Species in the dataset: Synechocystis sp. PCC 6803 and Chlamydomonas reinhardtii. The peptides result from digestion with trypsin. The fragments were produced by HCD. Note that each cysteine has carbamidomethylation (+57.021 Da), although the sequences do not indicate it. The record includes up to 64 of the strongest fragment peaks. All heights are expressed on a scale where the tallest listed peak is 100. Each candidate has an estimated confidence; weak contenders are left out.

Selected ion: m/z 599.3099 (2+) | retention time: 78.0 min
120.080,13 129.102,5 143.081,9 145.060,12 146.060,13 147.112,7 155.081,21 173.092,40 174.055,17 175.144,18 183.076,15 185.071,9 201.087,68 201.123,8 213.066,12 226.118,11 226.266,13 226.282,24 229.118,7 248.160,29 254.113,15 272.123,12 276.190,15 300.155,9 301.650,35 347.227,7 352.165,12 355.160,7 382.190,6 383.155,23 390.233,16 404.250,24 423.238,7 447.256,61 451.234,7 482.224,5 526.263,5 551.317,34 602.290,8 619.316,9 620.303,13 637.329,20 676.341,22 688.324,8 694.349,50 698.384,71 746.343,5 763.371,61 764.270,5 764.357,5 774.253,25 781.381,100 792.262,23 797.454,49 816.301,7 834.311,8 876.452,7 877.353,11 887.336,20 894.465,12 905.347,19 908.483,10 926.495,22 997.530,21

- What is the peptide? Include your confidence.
  EAAEVFFGVTK
How sure: 99%

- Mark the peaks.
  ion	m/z
imm. F	120.080
y1-H2O	129.102
y1	147.112
a2	173.092
b2-H2O	183.076
b2	201.087
y2	248.160
b3-H2O	254.113
b3	272.123
int. AEV	300.155
y3	347.227
int. FFG	352.165
b4-H2O	383.155
y4	404.250
int. VFFG	451.234
b5-H2O	482.224
y5	551.317
y6	698.384
y7	797.454
y8-H2O	908.483
y8	926.495
y9	997.530

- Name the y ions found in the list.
  y1, y2, y3, y4, y5, y6, y7, y8 and y9.

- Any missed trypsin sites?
  No, none.